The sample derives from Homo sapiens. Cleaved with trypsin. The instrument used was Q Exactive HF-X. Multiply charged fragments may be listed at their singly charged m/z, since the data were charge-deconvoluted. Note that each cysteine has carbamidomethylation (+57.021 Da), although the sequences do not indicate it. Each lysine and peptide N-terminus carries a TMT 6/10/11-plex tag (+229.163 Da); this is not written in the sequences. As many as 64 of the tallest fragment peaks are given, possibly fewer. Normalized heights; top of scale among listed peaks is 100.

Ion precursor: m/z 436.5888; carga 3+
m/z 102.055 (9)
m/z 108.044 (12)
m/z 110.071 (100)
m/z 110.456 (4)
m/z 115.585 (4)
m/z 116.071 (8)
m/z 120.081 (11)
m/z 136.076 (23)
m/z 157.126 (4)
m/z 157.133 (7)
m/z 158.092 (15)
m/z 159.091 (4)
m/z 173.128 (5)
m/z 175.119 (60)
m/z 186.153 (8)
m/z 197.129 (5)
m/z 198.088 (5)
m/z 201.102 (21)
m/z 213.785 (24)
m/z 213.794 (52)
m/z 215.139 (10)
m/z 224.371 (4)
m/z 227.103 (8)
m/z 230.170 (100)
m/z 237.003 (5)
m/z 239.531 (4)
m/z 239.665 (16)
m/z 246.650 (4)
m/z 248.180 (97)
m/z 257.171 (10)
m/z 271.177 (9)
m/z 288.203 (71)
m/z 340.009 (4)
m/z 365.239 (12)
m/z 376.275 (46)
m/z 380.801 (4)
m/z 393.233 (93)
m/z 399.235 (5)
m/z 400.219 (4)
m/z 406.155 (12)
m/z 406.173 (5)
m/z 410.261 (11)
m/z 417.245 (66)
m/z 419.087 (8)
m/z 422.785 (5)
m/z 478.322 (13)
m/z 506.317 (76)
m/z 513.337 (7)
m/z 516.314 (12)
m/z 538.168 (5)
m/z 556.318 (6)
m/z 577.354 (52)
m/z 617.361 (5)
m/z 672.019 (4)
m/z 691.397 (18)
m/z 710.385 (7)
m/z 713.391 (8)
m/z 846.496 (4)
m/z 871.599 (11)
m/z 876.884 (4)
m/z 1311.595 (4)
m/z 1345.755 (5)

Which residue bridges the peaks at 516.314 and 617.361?
Delta = 101.047; match: threonine (T) (residue mass 101.048).

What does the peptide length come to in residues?
9 residues long.

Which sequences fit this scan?
YIANTVELR
Confidence: high, 99%

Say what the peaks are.
230.170 (intact tag); 393.233 (b1); 506.317 (b2); 288.203 (y2); 417.245 (y3); 175.119 (y1); 577.354 (b3); 136.076 (Y immonium); 691.397 (b4); 158.092 (y1-NH3); 478.322 (a2); 516.314 (y4); 365.239 (a1); 271.177 (y2-NH3); 102.055 (E immonium); 713.391 (y6-H2O); 617.361 (y5); 399.235 (y3-H2O); 400.219 (y3-NH3)

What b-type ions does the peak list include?
b1, b2, b3 and b4.